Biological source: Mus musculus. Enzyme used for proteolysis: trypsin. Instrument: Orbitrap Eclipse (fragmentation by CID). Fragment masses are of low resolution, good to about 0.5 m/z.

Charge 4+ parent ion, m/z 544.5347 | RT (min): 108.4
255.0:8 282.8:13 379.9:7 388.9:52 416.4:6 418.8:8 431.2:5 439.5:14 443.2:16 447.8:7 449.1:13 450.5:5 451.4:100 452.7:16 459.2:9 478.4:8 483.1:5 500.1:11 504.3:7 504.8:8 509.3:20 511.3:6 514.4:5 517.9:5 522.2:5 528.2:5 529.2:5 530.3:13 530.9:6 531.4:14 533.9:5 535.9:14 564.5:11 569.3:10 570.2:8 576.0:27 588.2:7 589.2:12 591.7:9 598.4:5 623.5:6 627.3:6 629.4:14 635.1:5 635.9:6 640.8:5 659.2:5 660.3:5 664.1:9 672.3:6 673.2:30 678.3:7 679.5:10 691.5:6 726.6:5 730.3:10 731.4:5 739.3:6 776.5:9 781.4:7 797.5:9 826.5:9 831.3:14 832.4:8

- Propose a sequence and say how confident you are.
  [+42.0106]-TEWEAATPAVAETPDIK[+304.2071]
Confidence: 0.99

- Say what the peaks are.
    282.8 y2^2
  388.9 y4^2
  431.2 a3
  439.5 y5^2
  451.4 y1
  459.2 b3
  564.5 y2
  588.2 b4
  589.2 y8^2
  664.1 y10-H2O^2
  673.2 y10^2
  679.5 y3
  730.3 b6
  731.4 b6 M+1
  776.5 y4
  797.5 b15-H2O^2
  831.3 b7
  832.4 b7 M+1

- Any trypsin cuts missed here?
  None were missed.

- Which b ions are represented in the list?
  b3, b4, b6 and b7.

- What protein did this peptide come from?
  Small ribosomal subunit protein uS7 (Rps5, P97461), residues 2 to 18.

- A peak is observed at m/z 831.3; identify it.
  The ion observed at m/z 831.3 is b7. It represents the first 7 residues (TEWEAAT), charge 1+.